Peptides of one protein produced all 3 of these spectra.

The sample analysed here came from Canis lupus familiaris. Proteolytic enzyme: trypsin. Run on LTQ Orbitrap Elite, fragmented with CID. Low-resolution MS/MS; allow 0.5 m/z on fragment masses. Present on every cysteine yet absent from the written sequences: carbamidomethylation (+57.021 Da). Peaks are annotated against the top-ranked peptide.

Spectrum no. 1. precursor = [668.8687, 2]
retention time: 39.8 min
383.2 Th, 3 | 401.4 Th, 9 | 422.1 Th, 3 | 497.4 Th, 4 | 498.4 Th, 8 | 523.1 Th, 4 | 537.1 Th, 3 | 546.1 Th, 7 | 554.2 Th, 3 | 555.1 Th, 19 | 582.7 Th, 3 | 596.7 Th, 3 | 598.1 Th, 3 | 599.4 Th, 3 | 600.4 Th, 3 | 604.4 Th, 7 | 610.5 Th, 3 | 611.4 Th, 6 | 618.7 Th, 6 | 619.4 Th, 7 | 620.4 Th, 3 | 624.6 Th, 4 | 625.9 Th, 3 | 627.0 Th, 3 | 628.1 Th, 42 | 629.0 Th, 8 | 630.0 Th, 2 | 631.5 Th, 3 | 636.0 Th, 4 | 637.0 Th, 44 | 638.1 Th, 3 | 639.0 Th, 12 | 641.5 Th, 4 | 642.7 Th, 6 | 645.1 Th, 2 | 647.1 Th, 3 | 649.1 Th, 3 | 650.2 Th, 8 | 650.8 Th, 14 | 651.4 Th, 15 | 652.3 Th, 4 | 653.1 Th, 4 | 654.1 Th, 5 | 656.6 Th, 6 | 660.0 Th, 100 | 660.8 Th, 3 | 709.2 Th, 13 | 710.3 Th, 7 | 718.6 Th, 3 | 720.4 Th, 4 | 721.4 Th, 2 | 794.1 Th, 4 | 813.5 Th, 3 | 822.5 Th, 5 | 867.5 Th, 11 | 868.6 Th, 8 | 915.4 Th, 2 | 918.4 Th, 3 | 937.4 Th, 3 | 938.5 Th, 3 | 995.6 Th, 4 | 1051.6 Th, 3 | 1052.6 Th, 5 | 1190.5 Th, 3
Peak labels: 660.0 = prec-H2O++, 555.1 = y8++, 867.5 = y6, 401.4 = y3, 619.4 = y4, 995.6 = y7, 620.4 = y4 iso1, 918.4 = b7-H2O, 718.6 = b6
Interpretation: EVLKTM[Oxidation]W[Dioxidation]LLR [90%]

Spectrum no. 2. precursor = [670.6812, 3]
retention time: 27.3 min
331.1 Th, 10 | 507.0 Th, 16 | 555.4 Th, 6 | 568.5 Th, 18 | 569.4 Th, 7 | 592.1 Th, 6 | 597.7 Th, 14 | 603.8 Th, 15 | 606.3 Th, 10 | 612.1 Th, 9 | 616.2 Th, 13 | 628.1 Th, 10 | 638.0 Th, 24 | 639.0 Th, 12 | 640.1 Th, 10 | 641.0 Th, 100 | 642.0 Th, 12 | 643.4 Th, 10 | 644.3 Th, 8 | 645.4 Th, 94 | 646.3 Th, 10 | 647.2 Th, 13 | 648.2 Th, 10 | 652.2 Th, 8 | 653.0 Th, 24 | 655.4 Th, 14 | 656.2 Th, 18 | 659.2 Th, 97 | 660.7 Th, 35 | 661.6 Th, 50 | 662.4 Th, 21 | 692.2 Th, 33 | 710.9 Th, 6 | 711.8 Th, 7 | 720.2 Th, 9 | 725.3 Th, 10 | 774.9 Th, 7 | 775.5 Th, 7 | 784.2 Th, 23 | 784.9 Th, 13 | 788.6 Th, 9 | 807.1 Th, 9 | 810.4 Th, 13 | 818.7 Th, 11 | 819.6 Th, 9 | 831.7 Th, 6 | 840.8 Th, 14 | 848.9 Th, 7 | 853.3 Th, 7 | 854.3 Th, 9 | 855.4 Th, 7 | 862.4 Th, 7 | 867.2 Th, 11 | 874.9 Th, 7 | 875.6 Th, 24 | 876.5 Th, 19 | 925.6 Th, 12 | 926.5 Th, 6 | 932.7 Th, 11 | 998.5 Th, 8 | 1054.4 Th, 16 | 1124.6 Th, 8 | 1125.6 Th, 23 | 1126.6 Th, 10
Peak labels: 875.6 = b16++ or y8, 784.2 = y14++, 1125.6 = y10, 568.5 = b10++, 507.0 = y9++, 655.4 = y12++, 840.8 = y15++, 932.7 = b17++, 1126.6 = y10 iso1, 331.1 = b3, 612.1 = y11++, 720.2 = y13++, 998.5 = b9, 774.9 = y14-H2O++, 710.9 = y13-H2O++
Interpretation: SNEIKESPLHGTQNTINK [99%]

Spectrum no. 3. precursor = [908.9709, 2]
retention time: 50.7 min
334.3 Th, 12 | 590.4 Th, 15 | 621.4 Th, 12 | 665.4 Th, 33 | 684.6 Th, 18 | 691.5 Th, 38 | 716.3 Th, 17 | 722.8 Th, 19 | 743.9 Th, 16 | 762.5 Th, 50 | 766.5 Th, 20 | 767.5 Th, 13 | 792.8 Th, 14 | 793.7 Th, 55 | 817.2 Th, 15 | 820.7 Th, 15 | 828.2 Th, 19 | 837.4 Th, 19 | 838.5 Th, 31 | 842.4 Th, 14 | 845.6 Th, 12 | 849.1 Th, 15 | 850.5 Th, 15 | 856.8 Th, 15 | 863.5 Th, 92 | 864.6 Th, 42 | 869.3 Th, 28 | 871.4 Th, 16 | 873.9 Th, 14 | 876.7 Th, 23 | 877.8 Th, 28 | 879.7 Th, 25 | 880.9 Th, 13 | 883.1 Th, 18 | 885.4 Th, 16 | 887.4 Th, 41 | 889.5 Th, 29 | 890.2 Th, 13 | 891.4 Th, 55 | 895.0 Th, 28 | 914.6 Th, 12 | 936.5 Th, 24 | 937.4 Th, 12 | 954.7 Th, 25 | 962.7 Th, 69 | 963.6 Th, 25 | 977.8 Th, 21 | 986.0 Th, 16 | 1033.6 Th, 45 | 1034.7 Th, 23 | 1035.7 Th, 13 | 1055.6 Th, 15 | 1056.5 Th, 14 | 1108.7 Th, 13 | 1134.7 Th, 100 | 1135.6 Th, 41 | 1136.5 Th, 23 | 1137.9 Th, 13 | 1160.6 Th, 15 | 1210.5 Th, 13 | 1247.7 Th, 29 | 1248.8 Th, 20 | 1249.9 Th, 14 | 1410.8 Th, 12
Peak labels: 1134.7 = y11, 863.5 = y8, 962.7 = y9, 762.5 = y7, 1033.6 = y10, 864.6 = y8 iso1, 1135.6 = y11 iso1, 691.5 = y6, 665.4 = b6-H2O, 1247.7 = y12, 954.7 = b9, 963.6 = y9 iso1, 936.5 = b9-H2O, 1034.7 = y10 iso1, 766.5 = b7-H2O, 1248.8 = y12 iso1, 590.4 = y5, 1055.6 = b10, 1108.7 = b11-H2O, 767.5 = b7-H2O iso1, 937.4 = b9-H2O iso1, 1410.8 = y13
Interpretation: FTGTYITAVTATSNEIK [99%]

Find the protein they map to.
Avidin (AVD, P02701, Gallus gallus).

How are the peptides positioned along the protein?
FTGTYITAVTATSNEIK (53-69), SNEIKESPLHGTQNTINK (65-82), EVLKTMWLLR (115-124).

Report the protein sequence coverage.
40 of 152 amino acid residues (26%).